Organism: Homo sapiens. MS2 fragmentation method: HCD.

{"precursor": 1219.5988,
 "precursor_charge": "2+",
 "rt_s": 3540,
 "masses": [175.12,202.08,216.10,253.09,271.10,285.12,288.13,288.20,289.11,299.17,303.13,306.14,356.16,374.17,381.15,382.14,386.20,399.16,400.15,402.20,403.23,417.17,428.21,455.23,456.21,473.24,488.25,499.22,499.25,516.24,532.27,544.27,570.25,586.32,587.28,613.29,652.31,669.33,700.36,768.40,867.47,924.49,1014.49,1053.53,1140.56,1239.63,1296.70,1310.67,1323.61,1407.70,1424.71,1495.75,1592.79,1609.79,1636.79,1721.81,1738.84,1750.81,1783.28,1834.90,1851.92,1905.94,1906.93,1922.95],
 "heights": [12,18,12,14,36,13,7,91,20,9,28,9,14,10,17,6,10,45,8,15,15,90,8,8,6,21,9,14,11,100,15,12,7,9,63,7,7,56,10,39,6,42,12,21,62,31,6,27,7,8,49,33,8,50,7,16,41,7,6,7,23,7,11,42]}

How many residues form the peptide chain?
23 residues long.

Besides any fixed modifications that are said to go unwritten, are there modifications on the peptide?
Yes. Modification list: carbamylation on the N-terminus.

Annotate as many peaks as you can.
175.12: y1 | 288.20: y2 | 403.23: y3 | 532.27: y4 | 669.33: y5 | 768.40: y6 | 867.47: y7 | 924.49: y8 | 1053.53: y9 | 1140.56: y10 | 1239.63: y11 | 1310.67: y12 | 1424.71: y13 | 1495.75: y14 | 1609.79: y15 | 1738.84: y16 | 1851.92: y17 | 1922.95: y18 | 202.08: b2 | 289.11: b3 | 417.17: b4 | 516.24: b5 | 587.28: b6 | 700.36: b7 | 1014.49: b10 | 1906.93: b19 | 386.20: y3-NH3 | 652.31: y5-NH3 | 1721.81: y16-NH3 | 1834.90: y17-NH3 | 1905.94: y18-NH3 | 271.10: b3-H2O | 399.16: b4-H2O | 400.15: b4-NH3 | 499.22: b5-NH3 | 570.25: b6-NH3 | 488.25: a5 | 216.10: internal-SQ | 285.12: internal-SSQ-H2O | 299.17: internal-QVA | 303.13: internal-SSQ | 382.14: internal-HED | 402.20: internal-SSQV | 428.21: internal-ALEN

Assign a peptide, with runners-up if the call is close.
  [+43.0058]-ASSQVALENANAVSEGVVHEDLR	confident